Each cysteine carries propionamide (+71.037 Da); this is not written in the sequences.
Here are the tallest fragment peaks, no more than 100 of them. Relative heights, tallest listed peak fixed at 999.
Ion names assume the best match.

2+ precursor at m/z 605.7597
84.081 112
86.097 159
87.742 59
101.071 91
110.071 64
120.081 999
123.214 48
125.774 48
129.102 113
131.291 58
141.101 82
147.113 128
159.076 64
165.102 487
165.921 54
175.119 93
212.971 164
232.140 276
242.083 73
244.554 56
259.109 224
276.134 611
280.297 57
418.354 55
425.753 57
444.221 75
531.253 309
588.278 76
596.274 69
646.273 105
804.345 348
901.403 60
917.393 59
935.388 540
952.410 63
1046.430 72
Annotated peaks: 175.119 is y(1) | 232.140 is y(2) | 444.221 is y(4) | 531.253 is y(5) | 646.273 is y(6) | 804.345 is y(8) | 935.388 is y(9) | 276.134 is b(2) | 917.393 is y(9)-H2O | 1046.430 is y(10)-NH3 | 259.109 is b(2)-NH3 | 159.076 is GT internal | 101.071 is Imm-Q | 120.081 is Imm-F
Best candidate: FQMGTDSPDGR, probability 99%
Elemental formula: C49H75N15O19S | Precursor error: -3.0 ppm | Bond coverage: 7 of 10 | From protein: Inactive C-alpha-formylglycine-generating enzyme 2 (SUMF2, Q58CP2) | Location: 38-48 | Protein's organism: Bos taurus | Measured neutral mass: 1209.505 Da | Residues whose order the peaks leave open: F1-Q2, G4-T5, P8-D9

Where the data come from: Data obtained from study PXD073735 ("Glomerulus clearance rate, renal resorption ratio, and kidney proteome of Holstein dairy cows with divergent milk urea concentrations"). The sample is from Bos taurus. Conditions of this sample: strain: German Holstein; material: kidney cortex and medulla; medium: total mixed ration, 15% crude protein. The protease used was trypsin. Instrument of acquisition: Q Exactive HF.